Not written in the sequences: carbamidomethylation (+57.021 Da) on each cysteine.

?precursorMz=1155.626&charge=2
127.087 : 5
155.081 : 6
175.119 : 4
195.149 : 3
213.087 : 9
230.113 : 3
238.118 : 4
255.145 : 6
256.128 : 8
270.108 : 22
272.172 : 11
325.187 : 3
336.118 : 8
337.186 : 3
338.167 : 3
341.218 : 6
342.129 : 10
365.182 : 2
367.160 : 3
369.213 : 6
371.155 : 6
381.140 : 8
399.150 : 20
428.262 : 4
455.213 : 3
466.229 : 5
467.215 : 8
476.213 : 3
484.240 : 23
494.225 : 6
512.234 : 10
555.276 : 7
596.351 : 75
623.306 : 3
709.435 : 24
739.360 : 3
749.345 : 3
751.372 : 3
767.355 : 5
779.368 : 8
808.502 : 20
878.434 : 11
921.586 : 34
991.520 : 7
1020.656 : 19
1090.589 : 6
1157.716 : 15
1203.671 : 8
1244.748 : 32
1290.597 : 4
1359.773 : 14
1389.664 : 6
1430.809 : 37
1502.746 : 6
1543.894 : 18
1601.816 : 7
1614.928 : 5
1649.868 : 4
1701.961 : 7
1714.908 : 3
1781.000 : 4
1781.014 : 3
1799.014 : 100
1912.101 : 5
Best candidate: GPDELPSAIADSHVIVIPAGVPR, almost certain, 99%
Monoisotopic mass: 2309.2379 Da | Neutral mass: 2309.237 Da | Stretches of unproven order: G1-P2, P18-A19, G20-V21
Interpreted peaks:
127.087 : 5 a2
155.081 : 6 b2
175.119 : 4 y1
195.149 : 3 none
213.087 : 9 int PD
230.113 : 3 none
238.118 : 4 int PSA-H2O
255.145 : 6 y2-NH3
256.128 : 8 int PSA
270.108 : 22 b3
272.172 : 11 y2
325.187 : 3 int PAGV
336.118 : 8 none
337.186 : 3 none
338.167 : 3 none
341.218 : 6 none
342.129 : 10 int PDE
365.182 : 2 none
367.160 : 3 none
369.213 : 6 int LPSA
371.155 : 6 a4
381.140 : 8 b4-H2O
399.150 : 20 b4
428.262 : 4 y4
455.213 : 3 int PDEL
466.229 : 5 none
467.215 : 8 none
476.213 : 3 none
484.240 : 23 a5
494.225 : 6 b5-H2O
512.234 : 10 b5
555.276 : 7 int PSAIAD
596.351 : 75 y6
623.306 : 3 none
709.435 : 24 y7
739.360 : 3 a8
749.345 : 3 b8-H2O
751.372 : 3 none
767.355 : 5 b8
779.368 : 8 none
808.502 : 20 y8
878.434 : 11 none
921.586 : 34 y9
991.520 : 7 none
1020.656 : 19 y10
1090.589 : 6 none
1157.716 : 15 y11
1203.671 : 8 none
1244.748 : 32 y12
1290.597 : 4 b13
1359.773 : 14 y13
1389.664 : 6 b14
1430.809 : 37 y14
1502.746 : 6 b15
1543.894 : 18 y15
1601.816 : 7 b16
1614.928 : 5 y16
1649.868 : 4 none
1701.961 : 7 y17
1714.908 : 3 b17
1781.000 : 4 none
1781.014 : 3 y18-H2O
1799.014 : 100 y18
1912.101 : 5 y19

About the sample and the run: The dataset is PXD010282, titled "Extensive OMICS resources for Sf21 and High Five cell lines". Species listed for the study: Spodoptera frugiperda and Trichoplusia ni. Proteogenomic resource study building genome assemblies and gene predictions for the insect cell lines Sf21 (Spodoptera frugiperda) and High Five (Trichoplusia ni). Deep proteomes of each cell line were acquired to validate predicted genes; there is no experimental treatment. The sample: strain: Sf21; material: cells; extract: tryptic peptides, high pH reversed-phase prefractionated; method: MaxQuant Andromeda peak list, HCD FTMS. Peptides were produced with trypsin as the protease. The software merged each recognised isotope cluster into one peak at charge 1.